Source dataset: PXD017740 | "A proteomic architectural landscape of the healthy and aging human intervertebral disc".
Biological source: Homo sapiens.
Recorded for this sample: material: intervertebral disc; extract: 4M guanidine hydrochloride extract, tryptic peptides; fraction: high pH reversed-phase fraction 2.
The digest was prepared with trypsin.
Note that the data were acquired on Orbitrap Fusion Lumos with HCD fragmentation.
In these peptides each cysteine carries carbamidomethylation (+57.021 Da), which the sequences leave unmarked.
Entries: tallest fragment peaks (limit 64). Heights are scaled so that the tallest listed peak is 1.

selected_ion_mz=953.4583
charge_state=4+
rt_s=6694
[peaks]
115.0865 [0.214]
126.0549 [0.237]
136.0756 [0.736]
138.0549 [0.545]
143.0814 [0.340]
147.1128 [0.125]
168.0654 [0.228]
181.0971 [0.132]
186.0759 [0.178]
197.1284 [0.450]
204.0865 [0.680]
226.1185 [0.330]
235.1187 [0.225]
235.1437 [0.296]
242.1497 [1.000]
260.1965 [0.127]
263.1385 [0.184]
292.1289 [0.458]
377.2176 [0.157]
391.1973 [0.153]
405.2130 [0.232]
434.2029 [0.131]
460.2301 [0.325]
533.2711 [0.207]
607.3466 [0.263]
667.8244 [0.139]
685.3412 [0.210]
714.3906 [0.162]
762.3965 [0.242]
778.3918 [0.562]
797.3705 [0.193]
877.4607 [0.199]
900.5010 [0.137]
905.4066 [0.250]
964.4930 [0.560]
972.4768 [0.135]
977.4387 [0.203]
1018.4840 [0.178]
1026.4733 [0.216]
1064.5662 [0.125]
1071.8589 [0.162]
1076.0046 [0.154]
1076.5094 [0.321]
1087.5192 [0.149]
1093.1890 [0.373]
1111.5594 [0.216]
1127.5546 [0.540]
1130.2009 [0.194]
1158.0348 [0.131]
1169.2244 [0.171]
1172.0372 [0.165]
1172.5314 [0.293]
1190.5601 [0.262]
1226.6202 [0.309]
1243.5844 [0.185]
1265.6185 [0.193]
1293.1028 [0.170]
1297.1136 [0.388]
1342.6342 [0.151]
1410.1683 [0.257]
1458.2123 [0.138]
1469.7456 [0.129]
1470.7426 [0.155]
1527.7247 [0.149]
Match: AAVYQPQPHPQPPPYGHCVTDSGVVYSVGM[Oxidation]QWLK with an M+1 precursor (confidence 40%); AAVYQPQPHPQ[Deamidated]PPPYGHCVTDSGVVYSVGM[Oxidation]QWLK (confidence 25%); AAVYQPQ[Deamidated]PHPQPPPYGHCVTDSGVVYSVGM[Oxidation]QWLK (confidence 15%)
Protein match: Fibronectin (FN1, P02751); Neutral mass: 3809.804 Da (M+1 peak)
Assignments, taking the likeliest candidate: 147.1128 = y1; 260.1965 = y2; 778.3918 = y6; 877.4607 = y7; 964.4930 = y8; 1127.5546 = y9; 1226.6202 = y10; 1469.7456 = y13; 1297.1136 = y23^2+; 1093.1890 = y29^3+; 143.0814 = b2; 242.1497 = b3; 405.2130 = b4; 533.2711 = b5; 714.3906 = y6-CH4SO; 115.0865 = a2; 377.2176 = a4; 391.1973 = VYQ internal; 460.2301 = PQPH internal; 685.3412 = PQPHPQ internal; 136.0756 = Imm-Y; 1470.7426 = y13 13C